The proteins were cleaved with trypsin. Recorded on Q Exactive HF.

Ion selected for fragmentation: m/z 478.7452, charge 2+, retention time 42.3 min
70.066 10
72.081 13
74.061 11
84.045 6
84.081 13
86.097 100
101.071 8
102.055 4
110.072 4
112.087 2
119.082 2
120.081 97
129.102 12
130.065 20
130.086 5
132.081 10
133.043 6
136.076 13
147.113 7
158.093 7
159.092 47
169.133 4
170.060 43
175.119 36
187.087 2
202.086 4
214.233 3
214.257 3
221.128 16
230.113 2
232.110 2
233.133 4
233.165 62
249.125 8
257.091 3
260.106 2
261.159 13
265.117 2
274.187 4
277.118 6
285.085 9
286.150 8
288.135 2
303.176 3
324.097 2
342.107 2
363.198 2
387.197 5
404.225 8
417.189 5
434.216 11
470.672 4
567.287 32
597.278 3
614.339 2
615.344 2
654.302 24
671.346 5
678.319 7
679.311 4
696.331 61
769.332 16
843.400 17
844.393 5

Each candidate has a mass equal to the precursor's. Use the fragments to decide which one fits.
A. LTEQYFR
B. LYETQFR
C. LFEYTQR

Choice C (LFEYTQR).

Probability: 99%
Fragment matches:
74.061 imm T
84.045 imm E-18
86.097 imm L/I
101.071 imm Q
102.055 imm E
112.087 imm R-17
120.081 imm F
136.076 imm Y
158.093 y1-17
175.119 y1
230.113 internal-TQ
233.165 a2
249.125 internal-FE-28
261.159 b2
265.117 internal-YT
277.118 internal-FE
286.150 y2-17
303.176 y2
387.197 y3-17
404.225 y3
567.287 y4
678.319 y5-18
696.331 y5
843.400 y6